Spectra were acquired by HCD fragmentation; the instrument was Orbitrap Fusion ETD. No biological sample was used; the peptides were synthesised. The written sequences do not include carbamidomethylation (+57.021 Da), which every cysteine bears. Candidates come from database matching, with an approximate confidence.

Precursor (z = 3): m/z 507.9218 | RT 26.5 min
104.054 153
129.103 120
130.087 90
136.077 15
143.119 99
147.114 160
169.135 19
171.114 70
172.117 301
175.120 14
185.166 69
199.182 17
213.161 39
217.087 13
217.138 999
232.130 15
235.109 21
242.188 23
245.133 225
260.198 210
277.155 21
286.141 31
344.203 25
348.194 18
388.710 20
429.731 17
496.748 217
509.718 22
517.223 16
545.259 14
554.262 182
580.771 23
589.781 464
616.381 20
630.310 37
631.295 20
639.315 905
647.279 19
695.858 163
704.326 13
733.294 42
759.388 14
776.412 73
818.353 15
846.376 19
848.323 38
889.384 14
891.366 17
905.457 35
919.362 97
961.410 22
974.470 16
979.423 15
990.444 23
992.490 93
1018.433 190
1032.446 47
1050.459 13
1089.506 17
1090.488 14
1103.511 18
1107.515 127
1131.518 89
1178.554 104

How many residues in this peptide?
Peptide length = 13 residues.

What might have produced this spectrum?
MIVADSECRAELK (99%)

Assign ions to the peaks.
104.054 = imm M, 129.103 = y1-H2O+, 130.087 = y1-NH3+, 143.119 = int. VA-CO, 147.114 = y1+, 171.114 = int. VA, 185.166 = int. IV-CO, 213.161 = int. IV, 217.087 = int. SE, 217.138 = a2+, 242.188 = y2-H2O+, 245.133 = b2+, 260.198 = y2+, 286.141 = int. VAD, 344.203 = b3+, 388.710 = y6++, 496.748 = y8++, 517.223 = int. ECRA, 545.259 = y9-H2O++, 554.262 = y9++, 580.771 = y10-H2O++, 589.781 = y10++, 616.381 = y5+, 630.310 = y11-H2O++, 639.315 = y11++, 695.858 = y12++, 759.388 = y6-NH3+, 776.412 = y6+, 905.457 = y7+, 974.470 = y8-H2O+, 992.490 = y8+, 1089.506 = y9-H2O+, 1090.488 = y9-NH3+, 1107.515 = y9+, 1178.554 = y10+

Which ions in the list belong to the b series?
b2 and b3.

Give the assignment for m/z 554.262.
The peak at m/z 554.262 belongs to y9++, i.e. the last 9 residues (DSECRAELK), charge 2+.